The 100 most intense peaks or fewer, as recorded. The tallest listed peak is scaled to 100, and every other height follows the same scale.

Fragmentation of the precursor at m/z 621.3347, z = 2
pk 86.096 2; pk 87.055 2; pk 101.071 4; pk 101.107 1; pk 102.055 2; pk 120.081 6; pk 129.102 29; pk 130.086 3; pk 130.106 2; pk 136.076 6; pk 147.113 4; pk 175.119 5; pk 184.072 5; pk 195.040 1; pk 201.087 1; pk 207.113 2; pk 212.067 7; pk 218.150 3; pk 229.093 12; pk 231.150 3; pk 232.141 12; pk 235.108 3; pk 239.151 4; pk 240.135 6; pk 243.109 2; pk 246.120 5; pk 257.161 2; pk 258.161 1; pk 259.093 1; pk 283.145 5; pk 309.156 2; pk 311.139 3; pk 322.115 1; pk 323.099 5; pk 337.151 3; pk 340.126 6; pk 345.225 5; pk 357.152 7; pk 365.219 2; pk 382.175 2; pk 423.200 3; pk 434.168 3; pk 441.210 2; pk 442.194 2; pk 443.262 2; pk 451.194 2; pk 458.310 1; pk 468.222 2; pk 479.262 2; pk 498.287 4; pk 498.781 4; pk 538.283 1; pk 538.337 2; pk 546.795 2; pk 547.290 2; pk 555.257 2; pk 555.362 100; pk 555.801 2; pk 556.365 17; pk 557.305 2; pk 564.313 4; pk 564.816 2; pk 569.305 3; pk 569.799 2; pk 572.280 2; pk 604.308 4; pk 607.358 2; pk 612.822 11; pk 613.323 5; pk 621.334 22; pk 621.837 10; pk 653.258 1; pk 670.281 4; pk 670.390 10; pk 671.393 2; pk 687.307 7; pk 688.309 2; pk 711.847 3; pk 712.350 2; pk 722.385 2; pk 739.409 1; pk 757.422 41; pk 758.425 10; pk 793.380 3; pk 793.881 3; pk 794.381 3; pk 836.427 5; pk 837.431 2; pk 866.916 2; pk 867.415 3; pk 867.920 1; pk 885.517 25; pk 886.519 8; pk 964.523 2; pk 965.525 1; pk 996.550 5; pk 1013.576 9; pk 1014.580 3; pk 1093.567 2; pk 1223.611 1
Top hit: no confident match

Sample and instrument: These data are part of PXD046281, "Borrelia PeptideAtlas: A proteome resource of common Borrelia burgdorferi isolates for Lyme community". Species sampled: Borreliella burgdorferi. The sample: run type: fraction series; strain: B31-5A4; extract: total proteome, high pH reversed-phase fractionation; fraction: fraction 11.